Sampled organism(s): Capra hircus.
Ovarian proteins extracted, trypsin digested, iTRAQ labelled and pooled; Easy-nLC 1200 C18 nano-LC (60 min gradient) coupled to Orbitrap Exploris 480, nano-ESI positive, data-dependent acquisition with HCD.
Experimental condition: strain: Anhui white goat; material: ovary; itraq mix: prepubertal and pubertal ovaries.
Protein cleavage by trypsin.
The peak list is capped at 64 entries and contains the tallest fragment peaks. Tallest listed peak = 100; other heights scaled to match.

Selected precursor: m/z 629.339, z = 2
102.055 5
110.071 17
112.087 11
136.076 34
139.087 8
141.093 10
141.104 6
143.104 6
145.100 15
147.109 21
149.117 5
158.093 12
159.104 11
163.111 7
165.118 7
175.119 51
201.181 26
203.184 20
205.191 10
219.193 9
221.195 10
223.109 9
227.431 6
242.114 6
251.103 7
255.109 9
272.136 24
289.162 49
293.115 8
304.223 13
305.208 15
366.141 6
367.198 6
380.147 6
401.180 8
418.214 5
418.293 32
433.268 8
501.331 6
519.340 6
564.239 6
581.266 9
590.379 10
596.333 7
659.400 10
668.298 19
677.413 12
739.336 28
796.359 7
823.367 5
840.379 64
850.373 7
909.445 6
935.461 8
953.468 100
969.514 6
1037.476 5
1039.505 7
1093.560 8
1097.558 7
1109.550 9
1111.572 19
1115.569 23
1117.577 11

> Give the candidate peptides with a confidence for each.
1) [+304.2054]-ITASYENR 99%

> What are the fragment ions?
102.055 = immonium E; 112.087 = immonium R-NH3; 136.076 = immonium Y; 158.093 = y_1-NH3+; 175.119 = y_1+; 223.109 = int(SY-CO); 251.103 = int(SY); 272.136 = y_2-NH3+; 289.162 = y_2+; 293.115 = int(YE); 380.147 = int(SYE); 401.180 = y_3-NH3+; 418.293 = b_1+; 501.331 = b_2-H2O+; 519.340 = b_2+; 564.239 = y_4-NH3+; 581.266 = y_4+; 590.379 = b_3+; 659.400 = b_4-H2O+; 668.298 = y_5+; 677.413 = b_4+; 739.336 = y_6+; 823.367 = y_7-NH3+; 840.379 = y_7+; 969.514 = b_6+

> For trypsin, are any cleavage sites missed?
No missed sites.

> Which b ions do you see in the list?
b1, b2, b3, b4 and b6.

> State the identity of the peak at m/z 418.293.
m/z 418.293 is due to b_1+, that is, the first residue (I), charge 1+.

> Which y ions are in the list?
y1, y2, y4, y5, y6 and y7.